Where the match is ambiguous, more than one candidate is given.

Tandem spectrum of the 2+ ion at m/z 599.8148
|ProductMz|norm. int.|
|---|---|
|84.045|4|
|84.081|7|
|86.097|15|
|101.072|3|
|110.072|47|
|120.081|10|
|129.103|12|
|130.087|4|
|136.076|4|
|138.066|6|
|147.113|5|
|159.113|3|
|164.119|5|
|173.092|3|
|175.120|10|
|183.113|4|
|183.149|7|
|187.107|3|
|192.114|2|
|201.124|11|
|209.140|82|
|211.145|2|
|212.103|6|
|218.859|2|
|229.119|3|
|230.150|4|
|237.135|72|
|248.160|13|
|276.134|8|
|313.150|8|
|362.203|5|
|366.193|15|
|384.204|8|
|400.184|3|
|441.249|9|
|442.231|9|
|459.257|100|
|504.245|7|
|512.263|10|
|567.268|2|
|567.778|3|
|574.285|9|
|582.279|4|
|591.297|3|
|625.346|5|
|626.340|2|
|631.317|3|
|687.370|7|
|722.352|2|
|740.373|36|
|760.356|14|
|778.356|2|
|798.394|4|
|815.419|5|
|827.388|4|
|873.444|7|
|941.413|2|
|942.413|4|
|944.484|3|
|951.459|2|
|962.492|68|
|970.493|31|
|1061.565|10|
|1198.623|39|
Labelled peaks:
ion	m/z
y1	147.113
y2	248.160
y3	362.203
y4	459.257
y5	574.285
y6	687.370
y7	815.419
y8	962.492
y9	1061.565
b2	237.135
b3	384.204
b4	512.263
b5	625.346
b6	740.373
y1-H2O	129.103
y1-NH3	130.087
y2-H2O	230.150
y4-H2O	441.249
y4-NH3	442.231
y7-NH3	798.394
y8-H2O	944.484
b3-H2O	366.193
a2	209.140
p-NH3^2	591.297
p	1198.623
ID-CO internal	201.124
PN internal	212.103
ID internal	229.119
FQ internal	276.134
PNT internal	313.150
FQID internal	504.245
imm. Q-NH3	84.045
imm. K-NH3	84.081
imm. L/I	86.097
imm. Q	101.072
imm. H	110.072
imm. F	120.081
Suggested sequence: HVFQIDPNTK - secure, 99%
Chemical formula: C54H83N15O16 | Monoisotopic mass: 1197.6142 Da | Bonds covered: 9 of 9 | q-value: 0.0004 | Precursor neutral mass: 1197.615 Da | Residues the ladder does not order: none

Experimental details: In terms of species, the sample is from Homo sapiens. Conditions of this sample: extract: MHC class I immunoprecipitated peptides. Proteolytic digestion was not part of the sample preparation. The data come from orbitrap.